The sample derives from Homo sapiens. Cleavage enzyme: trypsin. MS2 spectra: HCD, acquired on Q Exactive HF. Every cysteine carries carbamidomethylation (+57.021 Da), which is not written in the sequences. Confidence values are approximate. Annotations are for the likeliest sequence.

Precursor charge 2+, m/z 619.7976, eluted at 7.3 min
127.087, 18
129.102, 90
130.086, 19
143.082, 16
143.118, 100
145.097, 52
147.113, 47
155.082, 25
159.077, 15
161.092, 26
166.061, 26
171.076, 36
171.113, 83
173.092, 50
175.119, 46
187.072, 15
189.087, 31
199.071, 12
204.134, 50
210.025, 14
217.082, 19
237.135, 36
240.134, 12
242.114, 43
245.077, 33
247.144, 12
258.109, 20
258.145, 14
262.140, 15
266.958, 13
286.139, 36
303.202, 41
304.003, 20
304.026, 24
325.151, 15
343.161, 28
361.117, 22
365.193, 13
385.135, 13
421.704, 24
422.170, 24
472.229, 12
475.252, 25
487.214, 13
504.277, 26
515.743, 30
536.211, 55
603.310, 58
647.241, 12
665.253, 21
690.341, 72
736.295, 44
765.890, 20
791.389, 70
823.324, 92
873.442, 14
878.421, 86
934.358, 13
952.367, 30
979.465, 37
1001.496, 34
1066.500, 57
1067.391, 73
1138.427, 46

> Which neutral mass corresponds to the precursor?
With 1.00728 as the proton mass, (m/z − 1.00728) × 2 = 1237.581 Da.

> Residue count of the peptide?
It contains 14 residues.

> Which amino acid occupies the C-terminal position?
Residue: lysine (K).

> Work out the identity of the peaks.
129.102 is y1-H2O, 130.086 is y1-NH3, 145.097 is a2, 147.113 is y1, 155.082 is b2-H2O, 173.092 is b2, 204.134 is y2, 242.114 is b3-H2O, 303.202 is y3, 343.161 is b4-H2O, 475.252 is y5, 603.310 is y7, 690.341 is y8, 791.389 is y9, 878.421 is y10, 979.465 is y11, 1066.500 is y12

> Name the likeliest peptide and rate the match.
ATSTSTSGAGDVGK
Confidence: near certain, 99%

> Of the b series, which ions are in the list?
b2.

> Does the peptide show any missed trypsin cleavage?
It has none.

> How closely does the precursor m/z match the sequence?
Calculated m/z: 619.7966; error: +1.6 ppm.

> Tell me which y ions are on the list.
y1, y2, y3, y5, y7, y8, y9, y10, y11 and y12.